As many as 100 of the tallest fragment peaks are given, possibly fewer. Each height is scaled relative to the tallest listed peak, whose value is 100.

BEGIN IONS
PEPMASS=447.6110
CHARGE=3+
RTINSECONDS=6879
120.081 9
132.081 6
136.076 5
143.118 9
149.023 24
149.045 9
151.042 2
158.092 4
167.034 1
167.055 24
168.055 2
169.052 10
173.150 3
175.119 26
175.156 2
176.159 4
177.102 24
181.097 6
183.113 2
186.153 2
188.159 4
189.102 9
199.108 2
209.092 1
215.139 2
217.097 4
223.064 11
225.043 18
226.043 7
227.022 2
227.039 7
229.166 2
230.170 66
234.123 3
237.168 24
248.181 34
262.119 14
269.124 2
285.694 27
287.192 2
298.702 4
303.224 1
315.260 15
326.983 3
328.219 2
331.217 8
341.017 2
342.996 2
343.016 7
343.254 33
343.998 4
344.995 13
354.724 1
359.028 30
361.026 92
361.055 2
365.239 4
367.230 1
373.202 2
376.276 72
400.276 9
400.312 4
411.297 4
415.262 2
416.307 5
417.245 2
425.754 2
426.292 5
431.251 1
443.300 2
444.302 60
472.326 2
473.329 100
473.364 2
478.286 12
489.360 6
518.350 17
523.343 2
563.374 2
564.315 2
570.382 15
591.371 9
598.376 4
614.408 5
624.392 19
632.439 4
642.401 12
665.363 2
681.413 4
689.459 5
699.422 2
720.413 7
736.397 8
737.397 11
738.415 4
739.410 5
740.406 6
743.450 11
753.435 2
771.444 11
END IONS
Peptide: [+229.1629]-ITPTEPPK[+229.1629] (very high, 99%)
Modifications: a TMT 6/10/11-plex tag on the N-terminus and a TMT 6/10/11-plex tag on K8; Matched intensity: 45%; Bonds covered: 6 of 7; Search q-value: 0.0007; From protein: Intersectin-1 (ITSN1, Q15811); Species: Homo sapiens
Ions assigned: 473.33 [y2+], 376.28 [y1+], 230.17 [tag ion], 444.30 [b2+], 343.25 [b1+], 285.69 [y3++], 237.17 [y2++], 624.39 [b4-H2O+], 570.38 [y3+], 315.26 [a1+], 642.40 [b4+], 743.45 [a5+], 771.44 [b5+], 426.29 [b2-H2O+], 614.41 [a4+], 416.31 [a2+], 681.41 [y4-H2O+], 753.44 [b5-H2O+], 699.42 [y4+], 523.34 [b3-H2O+]

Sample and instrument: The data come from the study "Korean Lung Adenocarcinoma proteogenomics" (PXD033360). Organism: Homo sapiens. Recorded for this sample: material: lung tissue; clinical group: never-smoker lung adenocarcinoma without EGFR or ALK alteration; extract: tryptic peptides, high-pH reversed-phase fraction, global proteome; fraction: 22. The protease here was trypsin. The measurements used Q Exactive as the mass spectrometer and HCD for fragmentation.